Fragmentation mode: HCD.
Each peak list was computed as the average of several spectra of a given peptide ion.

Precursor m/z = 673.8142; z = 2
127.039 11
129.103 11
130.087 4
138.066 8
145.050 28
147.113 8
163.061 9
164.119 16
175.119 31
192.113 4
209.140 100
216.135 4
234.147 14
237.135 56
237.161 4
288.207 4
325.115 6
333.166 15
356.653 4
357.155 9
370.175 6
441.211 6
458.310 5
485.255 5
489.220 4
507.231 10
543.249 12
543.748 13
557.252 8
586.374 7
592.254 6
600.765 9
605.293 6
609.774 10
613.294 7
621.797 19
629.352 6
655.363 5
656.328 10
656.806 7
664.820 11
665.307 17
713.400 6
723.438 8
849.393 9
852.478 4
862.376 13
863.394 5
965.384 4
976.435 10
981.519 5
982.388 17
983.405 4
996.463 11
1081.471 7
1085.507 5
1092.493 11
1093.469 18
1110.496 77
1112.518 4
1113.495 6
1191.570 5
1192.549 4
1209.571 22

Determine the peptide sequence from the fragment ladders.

The precursor is at m/z 673.8142, its charge is 2+, and its neutral mass is 1345.614 Da.

For the y series, read from the C-terminus and start from water plus a proton (19.018):
y1 147.113: +128.095 = K
y2 234.147: +87.034 = S
y4 485.255: +251.108 = a mass that would fit H + N
y ion 849.393: +364.138 = an unresolved gap
y ion 996.463: +147.070 = F
y ion 1110.496: +114.033 = N
y ion 1209.571: +99.075 = V
Taking the last y ion from MH+ leaves 137.05 = H

The b ladder begins at 1.007 (a proton) and is read from the N-terminus:
b2 237.135: +236.128 = a mass that would fit H + V
b ion 862.376: +625.241 = an unresolved gap
b ion 976.435: +114.059 = N
b ion 1113.495: +137.060 = H
The gap from the last b ion to the whole peptide (MH+, less water) is 215.12, which corresponds to a mass that would fit K + S

Combined: HVNF<gap 364.138>NHSK. These steps give only the mass of each gap.

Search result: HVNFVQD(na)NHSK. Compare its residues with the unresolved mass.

VQD(na) weighs 364.136, for the gap of 364.138.
The whole peptide comes to 1345.614 Da, against 1345.614 measured.

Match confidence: high
Peaks accounted for: {"y1": 147.11, "y2": 234.15, "y4": 485.26, "y7": 849.39, "y8": 996.46, "y9": 1110.50, "y10": 1209.57, "y10^2": 605.29, "b2": 237.14, "b7": 862.38, "b8": 976.44, "b9": 1113.50, "b9^2": 557.25, "b10^2": 600.77, "y1-H2O": 129.10, "y1-NH3": 130.09, "y2-H2O": 216.14, "y9-H2O": 1092.49, "y9-NH3": 1093.47, "y10-H2O": 1191.57, "y10-NH3": 1192.55, "b3-H2O": 333.17, "b10-NH3^2": 592.25, "a2": 209.14, "a9": 1085.51, "prec-H2O^2": 664.82, "prec-NH3^2": 665.31, "b7+i": 863.39}